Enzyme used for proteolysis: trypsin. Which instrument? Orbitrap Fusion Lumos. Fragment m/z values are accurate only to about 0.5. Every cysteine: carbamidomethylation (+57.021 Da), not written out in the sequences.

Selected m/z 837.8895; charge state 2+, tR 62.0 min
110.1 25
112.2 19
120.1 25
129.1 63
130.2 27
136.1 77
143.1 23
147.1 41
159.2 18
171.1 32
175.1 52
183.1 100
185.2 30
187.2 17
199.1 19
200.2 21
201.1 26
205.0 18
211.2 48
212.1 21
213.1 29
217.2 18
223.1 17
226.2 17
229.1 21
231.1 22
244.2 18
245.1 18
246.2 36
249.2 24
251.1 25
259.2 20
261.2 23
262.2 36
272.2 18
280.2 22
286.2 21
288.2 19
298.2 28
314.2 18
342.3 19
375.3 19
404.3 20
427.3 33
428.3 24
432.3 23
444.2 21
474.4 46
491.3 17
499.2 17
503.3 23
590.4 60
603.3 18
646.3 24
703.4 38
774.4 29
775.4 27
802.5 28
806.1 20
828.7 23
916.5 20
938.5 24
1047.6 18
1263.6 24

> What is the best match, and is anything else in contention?
YSTEM(ox)MNVISAGLDK
Confidence: fairly high
Also possible: YSTEMM(ox)NVISAGLDK - very low

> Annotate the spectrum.
* 129.1 = y1-H2O
* 590.4 = y6
* 147.1 = y1
* 703.4 = y7
* 262.2 = y2
* 802.5 = y8
* 251.1 = b2
* 503.3 = y5
* 432.3 = y4
* 916.5 = y9
* 375.3 = y3
* 1047.6 = y10
* 245.1 = y2-NH3
* 244.2 = y2-H2O
* 223.1 = a2

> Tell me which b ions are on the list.
b2.